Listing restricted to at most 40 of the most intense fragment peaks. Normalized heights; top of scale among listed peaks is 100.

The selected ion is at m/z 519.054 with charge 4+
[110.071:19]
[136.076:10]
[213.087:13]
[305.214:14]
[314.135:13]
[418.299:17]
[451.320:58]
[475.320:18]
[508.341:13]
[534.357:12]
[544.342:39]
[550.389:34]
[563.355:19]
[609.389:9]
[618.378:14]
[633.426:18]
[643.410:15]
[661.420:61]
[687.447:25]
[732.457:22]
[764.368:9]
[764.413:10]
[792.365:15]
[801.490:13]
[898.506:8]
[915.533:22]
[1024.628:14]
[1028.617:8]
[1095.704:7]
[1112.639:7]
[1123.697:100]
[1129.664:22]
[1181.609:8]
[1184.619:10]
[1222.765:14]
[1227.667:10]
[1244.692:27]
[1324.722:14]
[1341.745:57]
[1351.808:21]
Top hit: [TMTpro]-IGSVAPDTINNHVK[TMTpro] 99%
Modified residues: a TMTpro tag on the N-terminus and a TMTpro tag on K14
Explained intensity: 67%
Bonds covered: 12 of 13
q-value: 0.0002
From protein: Nuclear receptor-binding protein (Nrbp1, A0A8I6GAD6)
Protein's organism: Rattus norvegicus
Precursor neutral mass: 2072.187 Da
Order not shown by the fragments: S3-V4
Fragment annotation:
m/z 110.071: H immonium
m/z 213.087: internal PD
m/z 305.214: whole tag
m/z 314.135: internal PDT
m/z 418.299: b(1)
m/z 451.320: y(1)
m/z 475.320: b(2)
m/z 534.357: a(3)
m/z 544.342: b(3)-H2O
m/z 550.389: y(2)
m/z 633.426: a(4)
m/z 643.410: b(4)-H2O
m/z 661.420: b(4)
m/z 687.447: y(3)
m/z 732.457: b(5)
m/z 801.490: y(4)
m/z 898.506: y(5)-NH3
m/z 915.533: y(5)
m/z 1028.617: y(6)
m/z 1112.639: y(7)-NH3
m/z 1129.664: y(7)
m/z 1227.667: y(8)-NH3
m/z 1244.692: y(8)
m/z 1324.722: y(9)-NH3
m/z 1341.745: y(9)

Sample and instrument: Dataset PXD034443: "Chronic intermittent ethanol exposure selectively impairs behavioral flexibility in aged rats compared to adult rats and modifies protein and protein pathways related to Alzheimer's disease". The biological material was derived from Rattus norvegicus. The sample: material: hippocampus; time: aged (70 weeks old at start); tmt mix: ethanol gavage and water gavage rats; fraction: 7. Proteins were proteolysed with trypsin. The spectra were recorded on Q Exactive HF.